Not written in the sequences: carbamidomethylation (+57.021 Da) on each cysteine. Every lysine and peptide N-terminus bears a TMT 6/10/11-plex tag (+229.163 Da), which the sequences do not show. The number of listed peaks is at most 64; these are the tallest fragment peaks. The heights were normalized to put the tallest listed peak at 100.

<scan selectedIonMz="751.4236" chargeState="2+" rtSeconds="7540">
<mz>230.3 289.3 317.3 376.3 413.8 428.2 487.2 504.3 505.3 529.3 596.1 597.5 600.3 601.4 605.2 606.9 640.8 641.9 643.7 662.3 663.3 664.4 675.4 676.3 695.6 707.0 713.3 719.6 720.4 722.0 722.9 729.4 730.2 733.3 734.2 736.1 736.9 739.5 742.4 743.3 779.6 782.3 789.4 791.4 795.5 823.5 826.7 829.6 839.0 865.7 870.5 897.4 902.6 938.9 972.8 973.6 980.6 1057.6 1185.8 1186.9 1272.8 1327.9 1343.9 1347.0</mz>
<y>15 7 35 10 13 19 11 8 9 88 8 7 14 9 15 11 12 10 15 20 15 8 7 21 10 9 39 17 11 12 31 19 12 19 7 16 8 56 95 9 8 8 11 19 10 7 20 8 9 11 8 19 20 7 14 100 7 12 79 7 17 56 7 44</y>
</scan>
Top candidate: SPDALIATLTDR (0.99)
Mods: only the fixed ones
Theoretical neutral mass: 1500.8351 Da
Precursor mass error: -1.6 ppm
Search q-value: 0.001
From protein: HECT E3 ubiquitin ligase (PAPYR_1323, A0ABQ8UTH5)
Position in protein: 1537-1548
Neutral mass: 1500.833 Da
Stretches of unproven order: P2-D3, L9-D11
Peak labels:
mz,ion
289.3,a1
317.3,b1
487.2,y4-NH3 or y9²⁺
504.3,y4
529.3,b3
600.3,b4
605.2,y5
676.3,y6
713.3,b5
742.4,parent-H2O²⁺
789.4,y7
826.7,b6
897.4,b7
902.6,y8
973.6,y9
980.6,b8-H2O
1185.8,y11
1186.9,y11+i
1327.9,b11

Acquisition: The sample was obtained from Paratrimastix pyriformis. Conditions of this sample: material: cells; tmt channels: differential centrifugation subcellular fractions (LOPIT). Digestion enzyme: trypsin. Fragmentation: CID; instrument: Orbitrap Fusion. Expect fragment mass errors of up to 0.5 m/z.